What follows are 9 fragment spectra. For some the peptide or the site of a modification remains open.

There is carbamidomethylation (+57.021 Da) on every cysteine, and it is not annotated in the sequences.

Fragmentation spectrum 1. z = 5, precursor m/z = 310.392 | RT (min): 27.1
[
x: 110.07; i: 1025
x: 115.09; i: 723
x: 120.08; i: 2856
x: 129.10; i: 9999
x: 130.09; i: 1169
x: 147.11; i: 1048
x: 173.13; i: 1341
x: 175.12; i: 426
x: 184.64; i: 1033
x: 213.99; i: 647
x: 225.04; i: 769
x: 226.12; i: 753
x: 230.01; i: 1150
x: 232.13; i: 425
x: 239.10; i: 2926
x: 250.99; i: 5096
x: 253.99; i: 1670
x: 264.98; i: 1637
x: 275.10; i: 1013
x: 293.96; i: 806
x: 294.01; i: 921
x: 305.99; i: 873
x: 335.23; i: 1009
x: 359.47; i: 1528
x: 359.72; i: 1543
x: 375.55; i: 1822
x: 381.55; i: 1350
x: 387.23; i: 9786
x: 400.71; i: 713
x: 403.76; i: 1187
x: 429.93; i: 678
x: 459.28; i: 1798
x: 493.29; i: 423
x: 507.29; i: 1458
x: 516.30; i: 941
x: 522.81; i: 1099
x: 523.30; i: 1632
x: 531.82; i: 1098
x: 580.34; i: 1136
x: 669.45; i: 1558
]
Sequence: LFKPQQHGIRPVK (almost certain, 99%)
Cleavages seen: 6 of 12 | Protein's organism: Homo sapiens
Interpreted peaks: 147.11 = y1, 669.45 = y6, 335.23 = y6 2+, 403.76 = y7 2+, 531.82 = y9 2+, 580.34 = y10 2+, 387.23 = y10 3+, 429.93 = y11 3+, 129.10 = y1-H2O, 130.09 = y1-NH3, 459.28 = y8-NH3 2+, 523.30 = y9-NH3 2+, 516.30 = b9-H2O 2+, 110.07 = imm H, 120.08 = imm F

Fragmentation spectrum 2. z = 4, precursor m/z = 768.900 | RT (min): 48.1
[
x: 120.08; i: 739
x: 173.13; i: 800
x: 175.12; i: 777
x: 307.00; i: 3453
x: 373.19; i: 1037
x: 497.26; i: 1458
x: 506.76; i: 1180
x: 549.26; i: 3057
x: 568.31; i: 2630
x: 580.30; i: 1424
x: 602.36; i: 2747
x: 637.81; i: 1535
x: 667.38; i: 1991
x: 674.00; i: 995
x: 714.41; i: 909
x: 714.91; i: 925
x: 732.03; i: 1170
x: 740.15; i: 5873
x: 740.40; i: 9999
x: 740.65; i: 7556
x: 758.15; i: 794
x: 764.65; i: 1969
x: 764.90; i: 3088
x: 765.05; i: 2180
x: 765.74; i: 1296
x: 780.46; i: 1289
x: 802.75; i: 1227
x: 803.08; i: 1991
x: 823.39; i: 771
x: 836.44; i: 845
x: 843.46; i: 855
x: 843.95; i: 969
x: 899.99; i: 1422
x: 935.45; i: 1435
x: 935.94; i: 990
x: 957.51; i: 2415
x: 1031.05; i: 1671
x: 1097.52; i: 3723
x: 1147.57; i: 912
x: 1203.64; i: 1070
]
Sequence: N[Deamidated]TRPGKDELFDLEESHPQVVLVAANHR (highly likely, 90%)
Cleavages seen: 14 of 26 | Protein's organism: Homo sapiens
Interpreted peaks: 175.12 = y1, 497.26 = y4, 568.31 = y5, 780.46 = y7, 602.36 = y11 2+, 714.41 = y13 2+, 843.46 = y15 2+, 899.99 = y16 2+, 957.51 = y17 2+, 1031.05 = y18 2+, 740.15 = y26 4+, 373.19 = b3, 506.76 = b9 2+, 580.30 = b10 2+, 637.81 = b11 2+, 823.39 = b14 2+, 935.45 = b16 2+, 732.03 = b19 3+, 765.05 = b20 3+, 802.75 = b21 3+, 764.65 = prec-NH3 4+, 120.08 = imm F, 714.91 = y13 2+ M+1, 740.40 = y26 4+ M+1, 740.65 = y26 4+ M+2, 764.90 = prec-NH3 4+ M+1, 803.08 = b21 3+ M+1, 843.95 = y15 2+ M+1

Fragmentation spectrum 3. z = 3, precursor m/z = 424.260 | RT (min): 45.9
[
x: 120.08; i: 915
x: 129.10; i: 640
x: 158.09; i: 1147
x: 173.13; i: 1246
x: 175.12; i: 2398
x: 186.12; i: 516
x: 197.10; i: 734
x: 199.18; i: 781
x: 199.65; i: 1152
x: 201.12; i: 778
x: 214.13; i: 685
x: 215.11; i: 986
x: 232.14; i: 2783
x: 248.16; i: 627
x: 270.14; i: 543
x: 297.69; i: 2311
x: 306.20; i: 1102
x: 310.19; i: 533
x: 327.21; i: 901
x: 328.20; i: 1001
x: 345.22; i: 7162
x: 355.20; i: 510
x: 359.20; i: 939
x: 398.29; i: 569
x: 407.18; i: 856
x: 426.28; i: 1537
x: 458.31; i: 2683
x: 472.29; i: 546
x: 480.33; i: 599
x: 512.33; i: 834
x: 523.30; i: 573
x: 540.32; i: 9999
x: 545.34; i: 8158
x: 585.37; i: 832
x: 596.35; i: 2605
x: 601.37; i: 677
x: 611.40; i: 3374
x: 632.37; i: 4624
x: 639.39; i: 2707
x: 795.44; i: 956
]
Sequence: GRIVNVSSILGR (highly likely, 90%)
Cleavages seen: 10 of 11 | Protein's organism: Homo sapiens
Interpreted peaks: 175.12 = y1, 232.14 = y2, 345.22 = y3, 458.31 = y4, 545.34 = y5, 632.37 = y6, 214.13 = b2, 327.21 = b3, 426.28 = b4, 540.32 = b5, 639.39 = b6, 158.09 = y1-NH3, 215.11 = y2-NH3, 328.20 = y3-NH3, 197.10 = b2-NH3, 310.19 = b3-NH3, 523.30 = b5-NH3, 355.20 = b7-NH3 2+, 795.44 = b8-H2O, 398.29 = a4, 512.33 = a5, 611.40 = a6, 173.13 = SI-CO internal, 201.12 = SI internal

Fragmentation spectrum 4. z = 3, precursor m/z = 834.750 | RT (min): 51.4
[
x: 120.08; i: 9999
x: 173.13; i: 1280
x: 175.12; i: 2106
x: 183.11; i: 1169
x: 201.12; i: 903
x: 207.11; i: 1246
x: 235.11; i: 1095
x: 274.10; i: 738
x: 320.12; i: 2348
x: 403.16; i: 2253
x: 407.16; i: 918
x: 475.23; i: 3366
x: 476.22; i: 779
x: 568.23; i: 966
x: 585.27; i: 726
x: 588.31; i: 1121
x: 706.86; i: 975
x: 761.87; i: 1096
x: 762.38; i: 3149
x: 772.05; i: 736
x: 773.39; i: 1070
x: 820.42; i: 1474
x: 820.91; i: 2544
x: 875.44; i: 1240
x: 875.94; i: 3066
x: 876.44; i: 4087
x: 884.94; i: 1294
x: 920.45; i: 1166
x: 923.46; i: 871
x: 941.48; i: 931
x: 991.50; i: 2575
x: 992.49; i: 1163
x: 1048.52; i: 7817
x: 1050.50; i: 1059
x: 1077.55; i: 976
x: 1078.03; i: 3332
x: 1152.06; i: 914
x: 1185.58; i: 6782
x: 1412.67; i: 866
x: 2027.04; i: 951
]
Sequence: LSFGDTLQVQ[Deamidated]NIHGAFNALGGADR (about even, 50%); or LSFGDTLQ[Deamidated]VQNIHGAFNALGGADR (about even, 40%); or LSFGDTLQVQN[Deamidated]IHGAFNALGGADR (less likely, 5%)
Protein's organism: Homo sapiens
Interpreted peaks, assuming the first: 175.12 = y1, 475.23 = y5, 588.31 = y6, 773.39 = y8, 920.45 = y9, 991.50 = y10, 1048.52 = y11, 1185.58 = y12, 706.86 = y14 2+, 820.91 = y16 2+, 884.94 = y17 2+, 941.48 = y18 2+, 1078.03 = y21 2+, 201.12 = b2, 762.38 = y15-H2O 2+, 875.94 = y17-H2O 2+, 876.44 = y17-NH3 2+, 183.11 = b2-H2O, 173.13 = a2, 207.11 = SF-CO internal, 235.11 = SF internal, 274.10 = GDT internal, 320.12 = FGD internal, 407.16 = SFGD internal, 120.08 = imm F

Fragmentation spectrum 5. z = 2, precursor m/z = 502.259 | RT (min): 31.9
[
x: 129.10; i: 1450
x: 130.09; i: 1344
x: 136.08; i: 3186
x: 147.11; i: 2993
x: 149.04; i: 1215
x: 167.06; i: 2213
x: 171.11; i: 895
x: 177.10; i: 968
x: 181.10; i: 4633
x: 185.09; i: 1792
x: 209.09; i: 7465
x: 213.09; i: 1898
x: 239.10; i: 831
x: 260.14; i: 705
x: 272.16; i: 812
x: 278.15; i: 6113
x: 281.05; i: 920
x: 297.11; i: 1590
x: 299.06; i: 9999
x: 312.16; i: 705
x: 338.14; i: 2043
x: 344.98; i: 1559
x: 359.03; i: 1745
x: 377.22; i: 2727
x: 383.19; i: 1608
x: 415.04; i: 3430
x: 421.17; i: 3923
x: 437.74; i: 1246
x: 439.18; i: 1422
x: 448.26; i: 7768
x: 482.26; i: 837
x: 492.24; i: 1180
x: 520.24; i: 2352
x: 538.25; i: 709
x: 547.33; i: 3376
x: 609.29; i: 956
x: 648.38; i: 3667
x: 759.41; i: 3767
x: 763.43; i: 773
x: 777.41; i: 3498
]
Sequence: Q[Deamidated]PETVAVMK (almost certain, 99%)
Cleavages seen: 8 of 8 | Protein's organism: Homo sapiens
Interpreted peaks: 147.11 = y1, 278.15 = y2, 377.22 = y3, 448.26 = y4, 547.33 = y5, 648.38 = y6, 777.41 = y7, 437.74 = y8 2+, 129.10 = y1-H2O, 130.09 = y1-NH3, 260.14 = y2-H2O, 759.41 = y7-H2O, 209.09 = b2-H2O, 338.14 = b3-H2O, 439.18 = b4-H2O, 538.25 = b5-H2O, 609.29 = b6-H2O, 171.11 = VA internal, 272.16 = TVA internal

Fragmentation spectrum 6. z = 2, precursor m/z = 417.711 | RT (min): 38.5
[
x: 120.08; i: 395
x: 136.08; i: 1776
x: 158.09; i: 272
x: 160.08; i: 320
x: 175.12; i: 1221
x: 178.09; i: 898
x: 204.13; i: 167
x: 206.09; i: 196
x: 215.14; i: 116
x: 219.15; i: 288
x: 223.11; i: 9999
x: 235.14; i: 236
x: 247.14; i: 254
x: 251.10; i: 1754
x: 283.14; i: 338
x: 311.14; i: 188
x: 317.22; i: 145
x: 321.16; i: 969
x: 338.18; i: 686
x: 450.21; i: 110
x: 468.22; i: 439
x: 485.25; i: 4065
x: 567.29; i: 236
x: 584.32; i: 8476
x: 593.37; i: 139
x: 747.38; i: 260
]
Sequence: SYVFYR (almost certain, 99%)
Cleavages seen: 5 of 5 | Protein's organism: Homo sapiens
Interpreted peaks: 175.12 = y1, 338.18 = y2, 485.25 = y3, 584.32 = y4, 747.38 = y5, 251.10 = b2, 158.09 = y1-NH3, 321.16 = y2-NH3, 468.22 = y3-NH3, 567.29 = y4-NH3, 223.11 = a2, 219.15 = VF-CO internal, 247.14 = VF internal, 283.14 = FY-CO internal, 311.14 = FY internal, 120.08 = imm F, 136.08 = imm Y

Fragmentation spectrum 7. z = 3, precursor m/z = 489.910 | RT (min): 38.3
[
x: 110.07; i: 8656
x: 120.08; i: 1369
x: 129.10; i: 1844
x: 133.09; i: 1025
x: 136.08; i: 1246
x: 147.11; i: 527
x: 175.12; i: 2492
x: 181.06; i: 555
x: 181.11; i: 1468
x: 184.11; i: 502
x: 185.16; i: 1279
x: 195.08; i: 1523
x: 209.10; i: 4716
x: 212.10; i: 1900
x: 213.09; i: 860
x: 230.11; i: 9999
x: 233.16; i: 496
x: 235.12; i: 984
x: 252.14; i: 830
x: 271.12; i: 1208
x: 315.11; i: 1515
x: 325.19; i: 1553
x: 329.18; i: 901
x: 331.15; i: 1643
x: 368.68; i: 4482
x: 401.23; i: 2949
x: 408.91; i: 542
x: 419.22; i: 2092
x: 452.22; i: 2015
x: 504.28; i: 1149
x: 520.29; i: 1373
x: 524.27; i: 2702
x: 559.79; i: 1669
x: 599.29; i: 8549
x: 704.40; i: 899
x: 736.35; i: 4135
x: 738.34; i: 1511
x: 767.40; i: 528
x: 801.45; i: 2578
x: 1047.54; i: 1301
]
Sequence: N[Deamidated]PHAPTIHFNYR (highly likely, 90%); or NPHAPTIHFNYR isolated at M+1 (less likely, 5%)
Cleavages seen: 7 of 11 | Protein's organism: Homo sapiens
Interpreted peaks, assuming the first: 175.12 = y1, 452.22 = y3, 599.29 = y4, 736.35 = y5, 368.68 = y5 2+, 1047.54 = y8, 524.27 = y8 2+, 559.79 = y9 2+, 419.22 = y10 3+, 213.09 = b2, 195.08 = b2-H2O, 181.11 = HA-CO internal, 209.10 = HA internal, 235.12 = PH internal, 110.07 = imm H, 120.08 = imm F, 136.08 = imm Y

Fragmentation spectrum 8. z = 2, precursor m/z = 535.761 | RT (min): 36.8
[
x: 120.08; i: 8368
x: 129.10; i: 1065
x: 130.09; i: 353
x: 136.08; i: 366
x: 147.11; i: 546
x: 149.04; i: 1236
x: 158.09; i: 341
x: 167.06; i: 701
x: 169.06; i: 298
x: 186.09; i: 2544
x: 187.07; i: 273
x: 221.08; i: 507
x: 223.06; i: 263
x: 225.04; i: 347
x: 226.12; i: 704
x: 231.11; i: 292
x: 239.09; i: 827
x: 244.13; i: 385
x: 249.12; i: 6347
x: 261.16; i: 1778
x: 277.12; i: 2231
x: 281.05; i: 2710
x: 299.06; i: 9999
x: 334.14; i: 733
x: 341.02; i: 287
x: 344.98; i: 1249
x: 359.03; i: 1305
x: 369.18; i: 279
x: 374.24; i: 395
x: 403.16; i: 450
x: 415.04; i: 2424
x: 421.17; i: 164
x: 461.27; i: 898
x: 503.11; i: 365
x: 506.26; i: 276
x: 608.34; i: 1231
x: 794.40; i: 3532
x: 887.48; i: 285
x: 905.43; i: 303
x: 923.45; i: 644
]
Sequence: FEGQ[Deamidated]FSINK (almost certain, 99%)
Cleavages seen: 8 of 8 | Protein's organism: Homo sapiens
Interpreted peaks: 147.11 = y1, 261.16 = y2, 374.24 = y3, 461.27 = y4, 608.34 = y5, 794.40 = y7, 923.45 = y8, 277.12 = b2, 334.14 = b3, 129.10 = y1-H2O, 130.09 = y1-NH3, 244.13 = y2-NH3, 905.43 = y8-H2O, 249.12 = a2, 169.06 = EG-H2O internal, 187.07 = EG internal, 421.17 = GQ[Deamidated]FS internal, 120.08 = imm F

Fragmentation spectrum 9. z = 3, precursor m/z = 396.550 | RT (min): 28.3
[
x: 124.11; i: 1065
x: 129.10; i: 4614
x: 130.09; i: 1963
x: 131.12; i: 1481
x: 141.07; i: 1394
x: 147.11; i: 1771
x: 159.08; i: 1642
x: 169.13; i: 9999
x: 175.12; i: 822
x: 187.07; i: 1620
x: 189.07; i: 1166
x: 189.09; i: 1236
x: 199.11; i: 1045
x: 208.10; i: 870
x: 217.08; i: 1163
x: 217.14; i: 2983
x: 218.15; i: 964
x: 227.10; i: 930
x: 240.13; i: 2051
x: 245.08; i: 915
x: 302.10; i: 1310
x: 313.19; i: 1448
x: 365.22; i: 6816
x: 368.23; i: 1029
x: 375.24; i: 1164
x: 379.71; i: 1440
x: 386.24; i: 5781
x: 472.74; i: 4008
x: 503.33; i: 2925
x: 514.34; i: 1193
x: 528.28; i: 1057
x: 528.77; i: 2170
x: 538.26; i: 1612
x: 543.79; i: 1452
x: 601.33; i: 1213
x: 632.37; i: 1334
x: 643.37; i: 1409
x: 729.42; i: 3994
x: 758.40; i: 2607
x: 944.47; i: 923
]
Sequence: LQSEPESIRK isolated at M+1 (more likely than not, 70%); or LQ[Deamidated]SEPESIRK (less likely, 20%)
Protein's organism: Homo sapiens
Interpreted peaks, assuming the first: 147.11 = y1, 503.33 = y4, 632.37 = y5, 729.42 = y6, 365.22 = y6 2+, 129.10 = y1-H2O, 130.09 = y1-NH3, 528.28 = y9-H2O 2+, 528.77 = y9-NH3 2+

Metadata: The sample comes from Homo sapiens. Proteins were subjected to digestion with trypsin. Fragmentation was carried out by HCD.